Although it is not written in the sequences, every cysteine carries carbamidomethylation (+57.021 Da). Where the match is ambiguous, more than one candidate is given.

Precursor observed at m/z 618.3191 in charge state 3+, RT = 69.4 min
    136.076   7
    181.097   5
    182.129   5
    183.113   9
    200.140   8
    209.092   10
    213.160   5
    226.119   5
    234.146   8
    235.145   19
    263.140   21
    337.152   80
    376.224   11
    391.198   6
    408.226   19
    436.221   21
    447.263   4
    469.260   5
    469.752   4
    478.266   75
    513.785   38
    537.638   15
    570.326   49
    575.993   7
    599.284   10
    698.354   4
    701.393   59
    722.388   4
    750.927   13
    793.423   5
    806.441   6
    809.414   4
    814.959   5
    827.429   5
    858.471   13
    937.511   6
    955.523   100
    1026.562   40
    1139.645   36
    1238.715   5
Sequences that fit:
1. AAQIAEKDAIKYEQM[Oxidation]K - very low
2. QVKEMNPALGIDCLHK - very low
Different peptides fit this precursor.
Observed mass: 1851.935 Da
Peak annotations for the first candidate:
ion	m/z
imm. Y	136.076
b11(2+)	570.326
b8-H2O	809.414
b8	827.429
b11	1139.645

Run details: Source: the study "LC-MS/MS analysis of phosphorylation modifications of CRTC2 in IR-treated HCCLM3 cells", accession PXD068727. Sample organism: Homo sapiens. Sample details: strain: HCCLM3; material: cells; treatment: ionizing irradiation; extract: CRTC2 pull-down, tryptic digest. Digestion of the proteins employed trypsin. Measured on Orbitrap Eclipse (HCD).